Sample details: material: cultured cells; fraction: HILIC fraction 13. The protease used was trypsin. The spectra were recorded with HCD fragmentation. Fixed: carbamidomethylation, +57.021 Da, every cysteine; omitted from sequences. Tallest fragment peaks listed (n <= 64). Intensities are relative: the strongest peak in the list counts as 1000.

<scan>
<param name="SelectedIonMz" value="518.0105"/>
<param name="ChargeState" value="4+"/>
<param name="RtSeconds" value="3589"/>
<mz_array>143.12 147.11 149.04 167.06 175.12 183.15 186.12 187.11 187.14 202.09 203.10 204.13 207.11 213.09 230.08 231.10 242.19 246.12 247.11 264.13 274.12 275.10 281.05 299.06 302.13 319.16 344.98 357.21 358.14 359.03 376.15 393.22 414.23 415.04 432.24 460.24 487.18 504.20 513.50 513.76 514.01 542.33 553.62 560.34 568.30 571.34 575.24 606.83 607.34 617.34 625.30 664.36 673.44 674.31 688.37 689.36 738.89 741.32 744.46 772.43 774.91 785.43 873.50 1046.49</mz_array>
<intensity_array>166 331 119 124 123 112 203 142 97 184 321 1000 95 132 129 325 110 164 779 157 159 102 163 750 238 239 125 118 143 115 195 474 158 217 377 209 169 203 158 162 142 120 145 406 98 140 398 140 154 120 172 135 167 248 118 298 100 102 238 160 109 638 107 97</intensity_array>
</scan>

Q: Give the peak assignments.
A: 147.11 y1 +K, 204.13 y2 +G, 319.16 y3 +D, 432.24 y4 +L, 560.34 y5 +K, 744.46 y7 +AL, 873.50 y8 +E, 625.30 y11^2 +DCT, 689.36 y12^2 +K, 738.89 y13^2 +V, 186.12 y2-H2O, 187.11 y2-NH3, 302.13 y3-NH3, 414.23 y4-H2O, 542.33 y5-H2O, 274.12 b2-H2O, 275.10 b2-NH3, 376.15 b3-NH3, 504.20 b4-H2O, 575.24 b5-H2O, 674.31 b6-H2O, 264.13 a2, 203.10 internal-TE-CO, 213.09 internal-TE-H2O, 231.10 internal-TE, 242.19 internal-LK, 357.21 internal-KLD

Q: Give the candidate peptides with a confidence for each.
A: QYTEAVKDCTEALKLDGK, 99%